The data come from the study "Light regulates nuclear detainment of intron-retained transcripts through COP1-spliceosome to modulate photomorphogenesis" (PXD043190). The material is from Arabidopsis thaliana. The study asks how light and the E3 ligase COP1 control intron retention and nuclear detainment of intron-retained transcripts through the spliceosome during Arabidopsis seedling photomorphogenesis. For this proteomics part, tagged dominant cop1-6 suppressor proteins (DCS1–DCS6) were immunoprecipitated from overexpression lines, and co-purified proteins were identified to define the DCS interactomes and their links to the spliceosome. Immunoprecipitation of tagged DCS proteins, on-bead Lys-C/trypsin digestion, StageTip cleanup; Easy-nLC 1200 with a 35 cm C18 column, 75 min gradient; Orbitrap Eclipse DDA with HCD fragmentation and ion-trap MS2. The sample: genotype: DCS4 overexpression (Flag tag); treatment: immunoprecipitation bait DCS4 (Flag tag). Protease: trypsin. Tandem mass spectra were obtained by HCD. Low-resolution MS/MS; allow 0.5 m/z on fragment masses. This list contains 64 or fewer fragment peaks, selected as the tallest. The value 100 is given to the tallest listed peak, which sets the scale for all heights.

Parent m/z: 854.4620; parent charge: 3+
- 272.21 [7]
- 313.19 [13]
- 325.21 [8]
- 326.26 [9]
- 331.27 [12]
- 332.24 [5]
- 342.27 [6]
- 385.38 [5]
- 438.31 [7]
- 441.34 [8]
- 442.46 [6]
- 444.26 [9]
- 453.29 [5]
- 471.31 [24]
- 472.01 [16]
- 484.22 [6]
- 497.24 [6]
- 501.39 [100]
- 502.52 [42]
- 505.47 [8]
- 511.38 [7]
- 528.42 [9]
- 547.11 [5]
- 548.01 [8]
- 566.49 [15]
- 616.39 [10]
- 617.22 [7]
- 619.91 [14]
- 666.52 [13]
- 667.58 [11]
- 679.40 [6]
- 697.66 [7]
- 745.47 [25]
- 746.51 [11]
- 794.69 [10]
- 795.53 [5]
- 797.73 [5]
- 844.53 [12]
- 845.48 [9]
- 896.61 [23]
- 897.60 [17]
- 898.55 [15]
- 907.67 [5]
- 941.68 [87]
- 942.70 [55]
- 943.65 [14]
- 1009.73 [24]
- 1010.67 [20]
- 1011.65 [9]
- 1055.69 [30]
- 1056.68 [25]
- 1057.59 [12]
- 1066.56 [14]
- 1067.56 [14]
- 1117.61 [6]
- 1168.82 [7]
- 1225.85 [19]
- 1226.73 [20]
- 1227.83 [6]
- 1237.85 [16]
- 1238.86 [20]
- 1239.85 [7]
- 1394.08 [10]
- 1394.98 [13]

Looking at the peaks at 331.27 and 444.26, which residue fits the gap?
Gap: 112.99 | Match: leucine or isoleucine (L/I) | Residue mass: 113.08

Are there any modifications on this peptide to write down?
None to report.

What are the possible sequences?
GSWIKPGAVLIDVGINPVEDPSAAR, 99%

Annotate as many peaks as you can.
501.39 = y5; 941.68 = y9; 942.70 = y9 isotope; 502.52 = y5 isotope; 1055.69 = y10; 1056.68 = y10 isotope; 745.47 = y7; 471.31 = y9++; 1009.73 = b10; 896.61 = b9; 1225.85 = y12; 897.60 = b9 isotope; 1237.85 = b12; 313.19 = b3-H2O; 331.27 = b3; 844.53 = y8; 746.51 = y7 isotope; 616.39 = y6; 528.42 = y10++; 444.26 = b4; 505.47 = b10++; 1168.82 = y11; 697.66 = b14++; 797.73 = b8

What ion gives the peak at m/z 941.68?
Assignment for m/z 941.68: y9, i.e. the last 9 residues (PVEDPSAAR), charge 1+.